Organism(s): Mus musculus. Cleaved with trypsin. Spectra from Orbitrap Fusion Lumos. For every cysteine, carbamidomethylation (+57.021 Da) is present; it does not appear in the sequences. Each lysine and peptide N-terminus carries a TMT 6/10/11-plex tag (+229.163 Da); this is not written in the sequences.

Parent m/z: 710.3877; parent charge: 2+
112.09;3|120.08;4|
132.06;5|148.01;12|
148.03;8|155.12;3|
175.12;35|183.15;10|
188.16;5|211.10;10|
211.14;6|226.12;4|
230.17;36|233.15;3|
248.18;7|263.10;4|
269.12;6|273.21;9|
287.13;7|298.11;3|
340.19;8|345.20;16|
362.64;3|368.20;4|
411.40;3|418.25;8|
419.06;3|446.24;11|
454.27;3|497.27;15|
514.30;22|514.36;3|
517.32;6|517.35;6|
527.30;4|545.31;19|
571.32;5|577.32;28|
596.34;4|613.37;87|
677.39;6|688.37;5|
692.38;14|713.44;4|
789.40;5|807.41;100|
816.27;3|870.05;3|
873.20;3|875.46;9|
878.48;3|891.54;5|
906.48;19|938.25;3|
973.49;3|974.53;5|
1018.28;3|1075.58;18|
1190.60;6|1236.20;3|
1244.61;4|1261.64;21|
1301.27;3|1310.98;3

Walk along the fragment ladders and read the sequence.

Precursor neutral mass is 1418.761 Da (m/z 710.3877, charge state 2+).

For the y series, read from the C-terminus and start from water plus a proton (19.018):
y1 175.12: +156.10 = R
y 514.30: +339.18 = a gap, left open
y 613.37: +99.07 = V
y 875.46: +262.09 = a gap consistent with D + F, or M + M
y 974.53: +99.07 = V
y 1075.58: +101.05 = T
Remaining mass between the last y ion and MH+: 344.19 = D with the terminal +229.16

b ladder, read from the N-terminal end, beginning with a proton (1.007):
b1 345.20: +344.19 = D with the terminal +229.16
b2 446.24: +101.04 = T
b3 545.31: +99.07 = V
b4 692.38: +147.07 = F
b5 807.41: +115.03 = D
b6 906.48: +99.07 = V

Result: DTVFDV[339.18]R, incomplete where a mass is shown.

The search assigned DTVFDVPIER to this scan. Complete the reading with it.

The gap of 339.18 is PIE, calculated 339.179.
The peptide's calculated mass is 1418.761 Da.

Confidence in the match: 0.99
Assignments: 175.12 = y1, 514.30 = y4, 613.37 = y5, 875.46 = y7, 974.53 = y8, 1075.58 = y9, 345.20 = b1, 446.24 = b2, 545.31 = b3, 692.38 = b4, 807.41 = b5, 906.48 = b6, 287.13 = y2-NH3, 497.27 = y4-NH3, 596.34 = y5-NH3, 527.30 = b3-H2O, 789.40 = b5-H2O, 418.25 = a2, 517.32 = a3, 878.48 = a6, 183.15 = int PI-CO, 211.14 = int PI, 263.10 = int FD, 340.19 = int PIE, 112.09 = Imm-R-NH3, 120.08 = Imm-F, 230.17 = intact tag